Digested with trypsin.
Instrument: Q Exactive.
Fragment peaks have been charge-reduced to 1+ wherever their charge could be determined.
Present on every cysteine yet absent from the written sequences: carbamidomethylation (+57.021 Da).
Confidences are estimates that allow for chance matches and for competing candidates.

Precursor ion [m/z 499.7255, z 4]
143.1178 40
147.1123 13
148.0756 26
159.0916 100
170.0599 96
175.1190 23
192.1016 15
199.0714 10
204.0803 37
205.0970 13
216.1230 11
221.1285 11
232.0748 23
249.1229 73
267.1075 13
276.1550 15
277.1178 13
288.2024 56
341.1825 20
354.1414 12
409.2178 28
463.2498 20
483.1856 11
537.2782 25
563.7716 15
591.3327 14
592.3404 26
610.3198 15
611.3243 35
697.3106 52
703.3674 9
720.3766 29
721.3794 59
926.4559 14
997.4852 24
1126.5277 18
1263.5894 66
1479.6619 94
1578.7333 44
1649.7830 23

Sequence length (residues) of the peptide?
Its length is 16 residues.

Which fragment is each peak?
immonium W	159.0916
y1	175.1190
CA-CO internal	204.0803
CA internal	232.0748
EH internal	267.1075
SEH internal	354.1414
y3	409.2178
SEHE internal	483.1856
y4	537.2782
y9 2+	563.7716
y5	697.3106
y7	926.4559
y8	997.4852
y9	1126.5277
y10	1263.5894
y12	1479.6619
y13	1578.7333
y14	1649.7830

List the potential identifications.
WCAVSEHEATKCQSFR
How sure: confident, 99%
Next best: none

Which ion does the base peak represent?
The ion immonium W gives the peak at m/z 159.0916; it corresponds to the immonium ion of tryptophan.

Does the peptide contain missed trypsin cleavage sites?
1; cleavage was missed after K11.

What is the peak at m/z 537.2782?
m/z 537.2782 = y4; the last 4 residues (QSFR), charge 1+.

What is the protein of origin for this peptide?
Serotransferrin (TF, P02787), residues 27 to 42.